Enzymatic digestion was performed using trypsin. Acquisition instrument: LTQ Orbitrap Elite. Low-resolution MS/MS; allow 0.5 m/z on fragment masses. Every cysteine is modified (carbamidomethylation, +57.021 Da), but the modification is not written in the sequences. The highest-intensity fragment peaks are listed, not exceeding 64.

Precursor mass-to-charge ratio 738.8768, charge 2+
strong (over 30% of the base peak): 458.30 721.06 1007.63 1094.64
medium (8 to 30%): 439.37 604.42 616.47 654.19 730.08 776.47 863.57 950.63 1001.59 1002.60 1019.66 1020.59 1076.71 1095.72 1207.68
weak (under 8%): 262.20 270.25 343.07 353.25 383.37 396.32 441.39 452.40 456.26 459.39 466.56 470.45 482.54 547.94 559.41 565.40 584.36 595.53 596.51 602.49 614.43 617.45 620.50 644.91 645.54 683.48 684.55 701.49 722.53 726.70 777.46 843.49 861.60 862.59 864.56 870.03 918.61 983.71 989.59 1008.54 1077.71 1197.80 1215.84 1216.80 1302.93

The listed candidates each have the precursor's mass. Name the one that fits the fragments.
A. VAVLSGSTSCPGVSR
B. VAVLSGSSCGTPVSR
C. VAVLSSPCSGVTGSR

B.

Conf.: 99%
Fragment annotation:
y2: 262.20
b3: 270.25
b4: 383.37
y4-NH3: 441.39
b5-H2O: 452.40
y4: 458.30
y4 isotope: 459.39
b5: 470.45
y11(2+): 547.94
y5: 559.41
y12(2+): 604.42
b7: 614.43
y6: 616.47
y6 isotope: 617.45
y13(2+): 654.19
b8-H2O: 683.48
b8: 701.49
parent-H2O(2+): 730.08
y7: 776.47
y7 isotope: 777.46
b9-H2O: 843.49
b9: 861.60
b9 isotope: 862.59
y8: 863.57
y8 isotope: 864.56
b10: 918.61
y9: 950.63
y10-H2O: 989.59
b11-H2O: 1001.59
b11-H2O isotope: 1002.60
y10: 1007.63
y10 isotope: 1008.54
b11: 1019.66
b11 isotope: 1020.59
y11: 1094.64
y11 isotope: 1095.72
b13-H2O: 1197.80
y12: 1207.68
b13: 1215.84
b13 isotope: 1216.80